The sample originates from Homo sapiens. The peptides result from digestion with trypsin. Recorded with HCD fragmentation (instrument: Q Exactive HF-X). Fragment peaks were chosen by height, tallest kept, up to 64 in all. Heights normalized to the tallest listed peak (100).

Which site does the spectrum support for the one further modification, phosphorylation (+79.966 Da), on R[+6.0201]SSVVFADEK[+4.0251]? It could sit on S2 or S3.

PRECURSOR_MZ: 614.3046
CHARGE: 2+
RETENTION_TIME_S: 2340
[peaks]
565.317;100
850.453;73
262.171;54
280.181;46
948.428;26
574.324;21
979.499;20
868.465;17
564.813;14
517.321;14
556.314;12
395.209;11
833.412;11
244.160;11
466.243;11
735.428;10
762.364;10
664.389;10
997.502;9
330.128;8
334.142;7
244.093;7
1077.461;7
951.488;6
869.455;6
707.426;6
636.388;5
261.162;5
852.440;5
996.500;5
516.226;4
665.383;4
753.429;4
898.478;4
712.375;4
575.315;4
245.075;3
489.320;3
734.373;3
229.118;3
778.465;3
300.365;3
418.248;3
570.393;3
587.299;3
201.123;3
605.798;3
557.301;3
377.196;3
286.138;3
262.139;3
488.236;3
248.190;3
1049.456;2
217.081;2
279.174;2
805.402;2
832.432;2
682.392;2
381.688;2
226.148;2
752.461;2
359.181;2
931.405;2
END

The modification resides on S2; written in full, R[+6.0201]S[+79.9663]SVVFADEK[+4.0251]. Supporting ion data: b2 at 330.128 and y8 at 898.478. Fit: S2, not S3.

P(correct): 95%
Assignments:
mz,ion
565.317,p-H3PO4²⁺
850.453,b8-H3PO4
262.171,y2-H2O
280.181,y2
948.428,b8
979.499,b9-H3PO4
517.321,b5-H3PO4
395.209,y3
833.412,b7
466.243,y4
735.428,b7-H3PO4
762.364,b6
664.389,b6-H3PO4
330.128,b2
334.142,int(FAD)
1077.461,b9
516.226,b4
898.478,y8
712.375,y6
245.075,int(DE)
734.373,a6
418.248,b4-H3PO4
605.798,p-NH3²⁺
377.196,y3-H2O
488.236,a4
217.081,int(DE-CO)
805.402,a7
381.688,b6²⁺
931.405,b8-NH3